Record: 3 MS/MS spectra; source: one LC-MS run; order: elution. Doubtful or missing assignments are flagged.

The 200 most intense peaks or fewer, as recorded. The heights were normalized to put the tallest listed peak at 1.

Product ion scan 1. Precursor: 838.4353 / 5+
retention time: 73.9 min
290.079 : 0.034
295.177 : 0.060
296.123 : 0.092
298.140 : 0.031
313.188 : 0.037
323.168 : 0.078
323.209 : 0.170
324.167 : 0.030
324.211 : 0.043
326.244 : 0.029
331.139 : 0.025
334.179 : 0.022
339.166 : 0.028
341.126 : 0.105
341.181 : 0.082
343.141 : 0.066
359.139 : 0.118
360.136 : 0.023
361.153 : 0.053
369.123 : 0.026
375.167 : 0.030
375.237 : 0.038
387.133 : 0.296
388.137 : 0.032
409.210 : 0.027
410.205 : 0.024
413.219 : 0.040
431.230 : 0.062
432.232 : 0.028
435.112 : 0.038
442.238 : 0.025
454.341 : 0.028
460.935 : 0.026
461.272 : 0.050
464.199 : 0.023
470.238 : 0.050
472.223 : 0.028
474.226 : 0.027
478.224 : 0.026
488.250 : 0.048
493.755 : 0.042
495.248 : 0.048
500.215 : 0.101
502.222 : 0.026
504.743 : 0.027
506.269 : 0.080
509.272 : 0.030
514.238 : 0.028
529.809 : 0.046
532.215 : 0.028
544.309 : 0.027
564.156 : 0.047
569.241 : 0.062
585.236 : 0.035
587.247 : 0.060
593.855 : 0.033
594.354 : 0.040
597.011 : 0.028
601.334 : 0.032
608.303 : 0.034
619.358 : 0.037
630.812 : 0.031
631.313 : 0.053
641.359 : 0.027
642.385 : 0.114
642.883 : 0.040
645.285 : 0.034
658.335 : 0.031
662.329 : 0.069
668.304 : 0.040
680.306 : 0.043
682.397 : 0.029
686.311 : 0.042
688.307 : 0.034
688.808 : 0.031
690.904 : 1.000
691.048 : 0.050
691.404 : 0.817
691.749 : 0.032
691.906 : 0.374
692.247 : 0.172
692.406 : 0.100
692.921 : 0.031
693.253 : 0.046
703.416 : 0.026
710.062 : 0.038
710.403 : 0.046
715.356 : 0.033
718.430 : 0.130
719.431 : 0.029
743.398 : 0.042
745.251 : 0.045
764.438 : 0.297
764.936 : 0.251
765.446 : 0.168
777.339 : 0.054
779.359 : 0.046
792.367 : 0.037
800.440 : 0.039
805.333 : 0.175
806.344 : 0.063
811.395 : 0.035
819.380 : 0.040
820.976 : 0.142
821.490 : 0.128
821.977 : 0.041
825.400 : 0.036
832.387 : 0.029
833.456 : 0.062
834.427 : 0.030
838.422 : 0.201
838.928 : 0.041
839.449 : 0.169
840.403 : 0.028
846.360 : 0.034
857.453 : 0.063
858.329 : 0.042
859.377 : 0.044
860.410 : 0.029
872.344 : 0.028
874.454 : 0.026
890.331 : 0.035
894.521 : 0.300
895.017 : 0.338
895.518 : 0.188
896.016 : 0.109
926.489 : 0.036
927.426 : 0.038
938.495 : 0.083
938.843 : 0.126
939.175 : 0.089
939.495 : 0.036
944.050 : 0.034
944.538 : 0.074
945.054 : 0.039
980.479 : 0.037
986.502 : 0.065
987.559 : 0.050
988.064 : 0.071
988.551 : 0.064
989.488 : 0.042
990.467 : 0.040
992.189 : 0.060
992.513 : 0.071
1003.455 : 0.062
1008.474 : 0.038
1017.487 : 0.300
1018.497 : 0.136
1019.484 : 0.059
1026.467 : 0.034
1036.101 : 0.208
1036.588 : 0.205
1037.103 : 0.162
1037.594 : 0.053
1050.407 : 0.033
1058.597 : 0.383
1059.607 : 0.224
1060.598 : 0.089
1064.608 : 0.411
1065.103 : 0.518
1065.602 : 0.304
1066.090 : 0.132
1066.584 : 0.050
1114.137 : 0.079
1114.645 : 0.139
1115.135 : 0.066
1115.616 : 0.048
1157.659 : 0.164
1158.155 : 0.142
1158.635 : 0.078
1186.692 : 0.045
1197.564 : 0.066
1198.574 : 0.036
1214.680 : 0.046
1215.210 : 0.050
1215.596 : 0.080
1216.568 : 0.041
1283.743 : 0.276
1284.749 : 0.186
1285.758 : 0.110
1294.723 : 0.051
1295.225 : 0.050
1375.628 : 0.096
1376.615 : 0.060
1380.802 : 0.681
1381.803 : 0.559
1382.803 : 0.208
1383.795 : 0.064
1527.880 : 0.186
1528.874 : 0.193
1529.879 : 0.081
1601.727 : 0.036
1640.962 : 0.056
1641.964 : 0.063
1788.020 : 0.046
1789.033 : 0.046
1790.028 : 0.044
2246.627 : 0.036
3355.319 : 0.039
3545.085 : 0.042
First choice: IVIKEC[+57.0215]GGC[+57.0215]PTC[+57.0215]PEC[+57.0215]LSVGPSVFIFPPKPKDVLMISR
Reliability: very likely
Matched peaks: 290.079 int(EC[+57.0215]) | 323.209 int(PPK) | 324.211 int(PPK) 13C | 326.244 b3+ | 334.179 int(SVF) | 341.126 int(C[+57.0215]PT-H2O) | 341.181 int(PKD) | 343.141 int(C[+57.0215]LS-H2O) | 359.139 int(C[+57.0215]PT) | 361.153 int(C[+57.0215]LS) | 369.123 int(C[+57.0215]PE-H2O) | 375.237 y3+ | 387.133 int(C[+57.0215]PE) | 388.137 int(C[+57.0215]PE) 13C | 431.230 int(PSVF) | 432.232 int(PSVF) 13C | 435.112 int(C[+57.0215]GGC[+57.0215]) | 454.341 b4+ | 460.935 y12+++ | 500.215 int(PEC[+57.0215]L) | 506.269 y4+ | 529.809 y9++ | 544.309 int(PSVFI) | 585.236 int(PTC[+57.0215]PE) | 587.247 int(PEC[+57.0215]LS) | 593.855 y10++ | 594.354 y10++ 13C | 608.303 b11++ | 619.358 y5+ | 642.385 y11++ | 642.883 y11++ 13C | 682.397 y12-NH3++ | 688.307 b12++ | 688.808 b12++ 13C | 690.904 y12++ | 691.404 y12++ 13C | 691.906 y12++ 13C2 | 692.406 y12++ 13C3 | 710.062 y19+++ | 710.403 y19+++ 13C | 718.430 y6+ | 719.431 y6+ 13C | 743.398 b6+ | 764.438 y13++ | 764.936 y13++ 13C | 792.367 b14-H2O++ | 800.440 b7+ | 820.976 y14++ | 833.456 y7+ | 857.453 b8+ | 894.521 y15++ | 895.017 y15++ 13C | 895.518 y15++ 13C2 | 896.016 y15++ 13C3 | 938.495 y25+++ | 944.050 y16++ | 944.538 y8-NH3+ | 987.559 y17++ | 988.064 y17++ 13C | 989.488 a9+ | 1017.487 b9+ | 1018.497 b9+ 13C | 1036.101 y18++ | 1058.597 y9+ | 1059.607 y9+ 13C | 1064.608 y19++ | 1065.103 y19++ 13C | 1065.602 y19++ 13C2 | 1114.137 y20++ | 1114.645 y20++ 13C | 1157.659 y21++ | 1158.155 y21++ 13C | 1186.692 y10+ | 1197.564 b11-H2O+ | 1198.574 b11-H2O+ 13C | 1215.596 b11+ | 1283.743 y11+ | 1284.749 y11+ 13C | 1285.758 y11+ 13C2 | 1375.628 b12+ | 1380.802 y12+ | 1381.803 y12+ 13C | 1382.803 y12+ 13C2 | 1383.795 y12+ 13C3 | 1527.880 y13+ | 1528.874 y13+ 13C | 1529.879 y13+ 13C2 | 1601.727 b14+ | 1640.962 y14+ | 1641.964 y14+ 13C | 1788.020 y15+ | 1789.033 y15+ 13C | 1790.028 y15+ 13C2

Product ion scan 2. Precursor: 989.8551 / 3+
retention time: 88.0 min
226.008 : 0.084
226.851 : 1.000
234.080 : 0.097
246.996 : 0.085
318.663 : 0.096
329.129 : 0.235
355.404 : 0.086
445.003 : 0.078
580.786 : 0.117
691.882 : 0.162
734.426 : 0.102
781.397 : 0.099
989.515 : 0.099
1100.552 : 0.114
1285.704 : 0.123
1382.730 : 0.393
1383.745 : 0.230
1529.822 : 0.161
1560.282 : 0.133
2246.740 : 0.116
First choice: C[+57.0215]PAPELLGGPSVFIFPPNPKDTLMITR
Reliability: toss-up
Matched peaks: 329.129 b3+ | 691.882 y12++ | 734.426 y6+ | 781.397 b7+ | 1285.704 y11+ | 1529.822 y13+

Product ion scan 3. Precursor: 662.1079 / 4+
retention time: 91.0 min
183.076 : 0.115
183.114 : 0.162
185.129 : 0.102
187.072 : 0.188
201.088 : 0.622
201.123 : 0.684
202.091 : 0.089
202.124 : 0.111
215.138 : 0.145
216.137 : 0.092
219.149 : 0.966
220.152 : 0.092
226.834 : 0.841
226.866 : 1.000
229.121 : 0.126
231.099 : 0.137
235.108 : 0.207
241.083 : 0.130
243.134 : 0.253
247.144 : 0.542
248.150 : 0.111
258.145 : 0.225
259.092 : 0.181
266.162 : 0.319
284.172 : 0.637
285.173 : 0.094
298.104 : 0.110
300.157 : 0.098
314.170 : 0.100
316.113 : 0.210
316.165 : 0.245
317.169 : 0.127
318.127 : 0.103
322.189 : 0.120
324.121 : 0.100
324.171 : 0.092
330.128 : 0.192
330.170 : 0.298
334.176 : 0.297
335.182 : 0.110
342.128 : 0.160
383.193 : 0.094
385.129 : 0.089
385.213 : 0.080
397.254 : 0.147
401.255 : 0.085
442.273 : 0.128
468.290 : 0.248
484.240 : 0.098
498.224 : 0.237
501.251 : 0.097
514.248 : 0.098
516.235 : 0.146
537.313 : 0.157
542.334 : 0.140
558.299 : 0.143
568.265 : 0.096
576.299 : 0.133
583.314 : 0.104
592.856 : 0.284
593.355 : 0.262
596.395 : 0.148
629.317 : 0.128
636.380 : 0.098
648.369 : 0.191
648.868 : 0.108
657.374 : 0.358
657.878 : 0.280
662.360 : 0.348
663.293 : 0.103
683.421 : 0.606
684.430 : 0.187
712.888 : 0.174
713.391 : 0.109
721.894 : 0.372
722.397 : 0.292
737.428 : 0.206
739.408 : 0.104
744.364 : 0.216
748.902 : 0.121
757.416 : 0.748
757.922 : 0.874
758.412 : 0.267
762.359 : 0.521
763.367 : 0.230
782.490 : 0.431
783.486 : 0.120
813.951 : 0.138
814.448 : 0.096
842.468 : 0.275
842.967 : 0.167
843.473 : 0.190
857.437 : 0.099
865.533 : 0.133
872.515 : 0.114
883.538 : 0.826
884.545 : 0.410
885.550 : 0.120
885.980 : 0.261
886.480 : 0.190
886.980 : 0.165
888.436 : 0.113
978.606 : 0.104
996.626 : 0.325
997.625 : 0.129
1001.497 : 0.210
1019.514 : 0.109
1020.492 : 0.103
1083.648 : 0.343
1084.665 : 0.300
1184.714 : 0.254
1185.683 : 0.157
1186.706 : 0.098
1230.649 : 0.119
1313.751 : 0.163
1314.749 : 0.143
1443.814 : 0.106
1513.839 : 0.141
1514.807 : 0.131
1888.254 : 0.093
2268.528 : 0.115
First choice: VFSLEADLSGIAEETSLTVSKALHK
Reliability: near certain
Matched peaks: 183.076 int(EA-H2O) | 183.114 int(SL-H2O) | 185.129 int(IA) | 187.072 int(AD) | 201.088 int(EA) | 201.123 int(SL) | 202.091 int(EA) 13C | 202.124 int(SL) 13C | 215.138 int(LT) | 216.137 int(SK) | 219.149 a2+ | 220.152 a2+ 13C | 231.099 int(ET) | 235.108 int(FS) | 241.083 int(EE-H2O) | 243.134 int(LE) | 247.144 b2+ | 248.150 b2+ 13C | 258.145 int(LSG) | 259.092 int(EE) | 266.162 y2-H2O+ | 284.172 y2+ | 285.173 y2+ 13C | 298.104 int(EAD-H2O) | 300.157 int(ADL) | 314.170 int(LEA) | 316.113 int(EAD) | 316.165 b3-H2O+ | 322.189 int(ALH) | 330.128 int(AEE) | 334.176 b3+ | 335.182 b3+ 13C | 397.254 y3+ | 442.273 y8++ | 468.290 y4+ | 542.334 y10++ | 558.299 b5-H2O+ | 576.299 b5+ | 592.856 y11++ | 593.355 y11++ 13C | 596.395 y5+ | 648.369 y12-H2O++ | 648.868 y12-H2O++ 13C | 657.374 y12++ | 657.878 y12++ 13C | 683.421 y6+ | 684.430 y6+ 13C | 712.888 y13-H2O++ | 713.391 y13-H2O++ 13C | 721.894 y13++ | 722.397 y13++ 13C | 744.364 b7-H2O+ | 748.902 y14-NH3++ | 757.416 y14++ | 757.922 y14++ 13C | 762.359 b7+ | 763.367 b7+ 13C | 782.490 y7+ | 813.951 y15++ | 814.448 y15++ 13C | 842.468 y16++ | 842.967 y16++ 13C | 843.473 y16++ 13C2 | 857.437 b8-H2O+ | 865.533 y8-H2O+ | 883.538 y8+ | 884.545 y8+ 13C | 885.550 y8+ 13C2 | 885.980 y17++ | 886.480 y17++ 13C | 886.980 y17++ 13C2 | 978.606 y9-H2O+ | 996.626 y9+ | 997.625 y9+ 13C | 1001.497 b10-H2O+ | 1019.514 b10+ | 1083.648 y10+ | 1184.714 y11+ | 1313.751 y12+ | 1314.749 y12+ 13C | 1513.839 y14+

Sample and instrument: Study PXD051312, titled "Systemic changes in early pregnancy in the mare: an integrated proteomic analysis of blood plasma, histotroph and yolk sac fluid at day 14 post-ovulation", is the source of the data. Sample from Equus caballus. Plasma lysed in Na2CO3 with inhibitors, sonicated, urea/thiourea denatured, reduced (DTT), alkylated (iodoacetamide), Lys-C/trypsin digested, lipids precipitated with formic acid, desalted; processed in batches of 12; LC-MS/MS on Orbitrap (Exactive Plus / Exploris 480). Conditions of this sample: health: non-pregnant; time: day 14 post-ovulation. The proteins were cleaved with trypsin. For these spectra the fragmentation method was HCD.